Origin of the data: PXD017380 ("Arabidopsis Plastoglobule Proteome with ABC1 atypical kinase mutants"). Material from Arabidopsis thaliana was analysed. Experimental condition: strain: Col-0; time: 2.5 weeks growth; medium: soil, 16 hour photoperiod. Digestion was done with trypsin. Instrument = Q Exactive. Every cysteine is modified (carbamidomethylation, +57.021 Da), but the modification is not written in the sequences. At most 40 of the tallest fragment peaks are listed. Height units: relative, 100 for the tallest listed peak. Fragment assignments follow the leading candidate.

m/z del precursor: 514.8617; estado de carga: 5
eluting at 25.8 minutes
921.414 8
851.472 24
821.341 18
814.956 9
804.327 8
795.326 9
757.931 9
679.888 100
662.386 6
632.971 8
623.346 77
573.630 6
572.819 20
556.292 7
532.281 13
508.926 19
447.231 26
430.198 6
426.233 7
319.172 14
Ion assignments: 319.17 = y3; 447.23 = y4; 851.47 = y8; 572.82 = y10^2; 623.35 = y11^2; 679.89 = y12^2; 757.93 = y14^2; 814.96 = y15^2; 795.33 = b7-H2O; 426.23 = internal PIQS
Best candidate: EYGGDKYENGVITHRPPPIQSGR (0.90)
Theoretical neutral mass: 2569.2673 Da
Precursor error: +1.9 ppm
Share of listed intensity explained: 75%
Neutral mass: 2569.272 Da
Order not fixed by the main ion series: E1-E8, G10-V11, H14-R15, P16-I19, S21-R23